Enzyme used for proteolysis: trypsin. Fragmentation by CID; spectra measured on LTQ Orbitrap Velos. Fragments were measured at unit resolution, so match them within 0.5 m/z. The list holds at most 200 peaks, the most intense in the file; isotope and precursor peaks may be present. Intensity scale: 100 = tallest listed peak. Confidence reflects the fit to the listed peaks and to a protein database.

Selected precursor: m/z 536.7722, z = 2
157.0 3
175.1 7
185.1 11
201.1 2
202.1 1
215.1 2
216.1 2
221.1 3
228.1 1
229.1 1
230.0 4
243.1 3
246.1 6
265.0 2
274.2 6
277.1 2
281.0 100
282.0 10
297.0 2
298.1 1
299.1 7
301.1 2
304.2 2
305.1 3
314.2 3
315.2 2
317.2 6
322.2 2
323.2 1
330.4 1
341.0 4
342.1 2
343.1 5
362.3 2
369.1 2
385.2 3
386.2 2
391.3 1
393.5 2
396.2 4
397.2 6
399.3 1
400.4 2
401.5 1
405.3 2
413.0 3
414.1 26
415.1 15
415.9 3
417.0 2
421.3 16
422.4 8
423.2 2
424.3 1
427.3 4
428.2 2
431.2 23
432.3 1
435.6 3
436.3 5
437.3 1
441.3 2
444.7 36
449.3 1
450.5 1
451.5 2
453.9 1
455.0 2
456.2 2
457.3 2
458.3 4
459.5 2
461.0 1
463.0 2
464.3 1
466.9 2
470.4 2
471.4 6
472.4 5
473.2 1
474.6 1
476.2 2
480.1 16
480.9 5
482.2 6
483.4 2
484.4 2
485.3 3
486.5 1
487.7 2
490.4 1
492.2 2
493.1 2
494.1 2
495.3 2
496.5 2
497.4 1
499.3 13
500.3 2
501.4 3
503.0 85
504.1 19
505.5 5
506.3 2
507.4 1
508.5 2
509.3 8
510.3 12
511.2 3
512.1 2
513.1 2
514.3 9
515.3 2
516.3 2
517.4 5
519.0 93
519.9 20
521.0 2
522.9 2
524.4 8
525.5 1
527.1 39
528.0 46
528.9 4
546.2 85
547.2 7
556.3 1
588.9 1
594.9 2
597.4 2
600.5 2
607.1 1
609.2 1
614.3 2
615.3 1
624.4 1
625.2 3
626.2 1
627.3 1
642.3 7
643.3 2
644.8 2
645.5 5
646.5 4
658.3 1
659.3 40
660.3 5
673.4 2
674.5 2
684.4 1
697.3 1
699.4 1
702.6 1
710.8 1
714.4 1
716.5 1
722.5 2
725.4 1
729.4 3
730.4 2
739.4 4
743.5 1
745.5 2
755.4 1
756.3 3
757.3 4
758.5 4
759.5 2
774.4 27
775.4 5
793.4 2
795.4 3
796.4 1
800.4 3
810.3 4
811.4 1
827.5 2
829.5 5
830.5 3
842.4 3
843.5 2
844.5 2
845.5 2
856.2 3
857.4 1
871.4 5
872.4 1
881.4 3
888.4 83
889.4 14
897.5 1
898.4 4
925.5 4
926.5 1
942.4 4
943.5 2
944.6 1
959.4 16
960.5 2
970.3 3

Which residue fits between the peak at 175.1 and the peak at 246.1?
With a residue mass of 71.0, alanine (A) matches the gap of 71.0.

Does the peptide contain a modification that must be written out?
No, nothing to report.

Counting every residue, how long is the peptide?
Length: 10 residues.

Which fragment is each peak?
546.2 (y5) | 888.4 (y8) | 528.0 (parent-18^2) | 659.3 (y6) | 444.7 (y8^2) | 774.4 (y7) | 414.1 (b4) | 431.2 (y4) | 480.1 (y9^2) | 959.4 (y9) | 889.4 (y8+i) | 499.3 (a5) | 185.1 (b2) | 175.1 (y1) | 547.2 (y5+i) | 317.2 (y3) | 397.2 (b4-17) | 246.1 (y2) | 871.4 (y8-17) | 660.3 (y6+i) | 775.4 (y7+i) | 396.2 (b4-18) | 757.3 (y7-17) | 810.3 (b8-17) | 898.4 (b9) | 881.4 (b9-17) | 625.2 (b6-17) | 960.5 (y9+i) | 811.4 (b8-17+i) | 432.3 (y4+i) | 872.4 (y8-17+i) | 626.2 (b6-17+i)

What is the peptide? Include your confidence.
* IANDIDNAAR	firm